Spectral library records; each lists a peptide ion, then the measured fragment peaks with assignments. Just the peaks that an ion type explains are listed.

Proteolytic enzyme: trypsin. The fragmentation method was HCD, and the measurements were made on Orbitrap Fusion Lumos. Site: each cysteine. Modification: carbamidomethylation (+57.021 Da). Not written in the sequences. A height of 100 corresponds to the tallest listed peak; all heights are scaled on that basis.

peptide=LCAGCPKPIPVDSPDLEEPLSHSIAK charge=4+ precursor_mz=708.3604
- 129.103 35 y1-H2O
- 133.044 14 imm(C(cam))
- 213.088 14 int(PD)
- 226.155 19 int(PK)
- 246.128 16 a2
- 274.123 39 b2
- 426.753 31 y8++
- 482.266 12 y9-H2O++
- 611.981 18 y17+++
- 718.378 36 y13++
- 761.894 14 y14++
- 804.386 17 b15++
- 819.401 25 y15++
- 829.428 14 y23+++
- 852.498 87 y8
- 853.110 50 y24+++
- 853.442 100 y24+++ isotope
- 906.456 25 y25+++
- 917.470 68 y17++
- 981.537 28 y9
- 997.500 32 b9
- 1110.580 21 y10
Confidence in the match: 0.99

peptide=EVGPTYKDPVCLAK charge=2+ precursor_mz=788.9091
- 129.102 10 y1-H2O
- 130.086 6 y1-NH3
- 147.113 14 y1
- 201.123 11 a2
- 218.150 16 y2
- 331.236 7 y3
- 345.159 6 int(CLA)
- 466.232 9 b5-H2O
- 491.268 14 y4
- 547.291 5 y9++
- 623.797 6 b11++
- 646.342 20 y11++
- 647.314 7 b6
- 666.345 5 y12-NH3++
- 674.854 68 y12++
- 687.387 56 y6
- 724.394 15 y13++
- 779.904 100 prec-H2O++
- 802.420 16 y7
- 872.421 16 b8-H2O
- 890.432 33 b8
- 930.511 20 y8
- 1086.548 8 b10
- 1093.578 13 y9
- 1291.682 5 y11
- 1348.698 9 y12
- 1430.716 8 b13
Confidence in the match: 0.99